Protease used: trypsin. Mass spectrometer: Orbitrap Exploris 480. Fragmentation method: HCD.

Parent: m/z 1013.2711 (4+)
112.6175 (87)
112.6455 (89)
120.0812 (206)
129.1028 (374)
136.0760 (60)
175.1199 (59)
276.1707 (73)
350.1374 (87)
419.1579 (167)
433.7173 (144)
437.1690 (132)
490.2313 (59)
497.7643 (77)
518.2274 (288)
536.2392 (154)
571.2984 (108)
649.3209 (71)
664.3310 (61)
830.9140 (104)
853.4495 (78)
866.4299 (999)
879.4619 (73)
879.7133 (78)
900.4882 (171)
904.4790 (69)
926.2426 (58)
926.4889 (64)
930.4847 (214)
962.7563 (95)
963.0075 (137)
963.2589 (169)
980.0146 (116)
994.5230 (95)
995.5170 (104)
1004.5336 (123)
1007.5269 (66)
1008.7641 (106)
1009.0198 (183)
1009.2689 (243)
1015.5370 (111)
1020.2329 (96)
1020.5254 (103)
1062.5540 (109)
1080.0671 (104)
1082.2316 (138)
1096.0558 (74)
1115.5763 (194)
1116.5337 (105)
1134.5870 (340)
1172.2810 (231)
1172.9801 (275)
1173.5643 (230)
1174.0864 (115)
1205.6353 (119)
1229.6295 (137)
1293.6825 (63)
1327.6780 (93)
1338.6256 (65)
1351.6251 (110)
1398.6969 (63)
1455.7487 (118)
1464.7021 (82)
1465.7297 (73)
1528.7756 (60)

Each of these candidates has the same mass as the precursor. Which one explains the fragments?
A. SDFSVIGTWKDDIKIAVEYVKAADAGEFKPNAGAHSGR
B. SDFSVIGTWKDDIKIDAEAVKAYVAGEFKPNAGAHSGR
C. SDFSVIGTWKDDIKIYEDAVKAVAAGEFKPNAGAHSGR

B: SDFSVIGTWKDDIKIDAEAVKAYVAGEFKPNAGAHSGR.

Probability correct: 99%
Fragment assignments:
| m/z | ion |
|---|---|
| 120.0812 | imm. F |
| 136.0760 | imm. Y |
| 175.1199 | y_1 |
| 276.1707 | int. FK |
| 350.1374 | b_3 |
| 419.1579 | b_4-H2O |
| 433.7173 | y_9(2+) |
| 437.1690 | b_4 |
| 497.7643 | y_10(2+) |
| 518.2274 | b_5-H2O |
| 536.2392 | b_5 |
| 571.2984 | y_11(2+) |
| 649.3209 | b_6 |
| 664.3310 | y_13(2+) |
| 830.9140 | y_16(2+) |
| 853.4495 | b_15(2+) |
| 866.4299 | y_9 |
| 900.4882 | y_26(3+) |
| 930.4847 | y_18(2+) |
| 962.7563 | y_36(4+) |
| 963.0075 | y_36(4+) iso1 |
| 963.2589 | y_36(4+) iso2 |
| 980.0146 | y_19(2+) |
| 994.5230 | y_10 |
| 1008.7641 | parent-H2O(4+) |
| 1009.0198 | parent-NH3(4+) |
| 1009.2689 | parent-NH3(4+) iso1 |
| 1015.5370 | y_20(2+) |
| 1080.0671 | y_21(2+) |
| 1096.0558 | b_20(2+) |
| 1115.5763 | y_22(2+) |
| 1134.5870 | y_32(3+) |
| 1172.2810 | y_33(3+) |
| 1229.6295 | y_24(2+) |
| 1293.6825 | y_25(2+) |
| 1351.6251 | b_12 |
| 1398.6969 | y_14 |
| 1464.7021 | b_13 |
| 1528.7756 | b_28(2+) |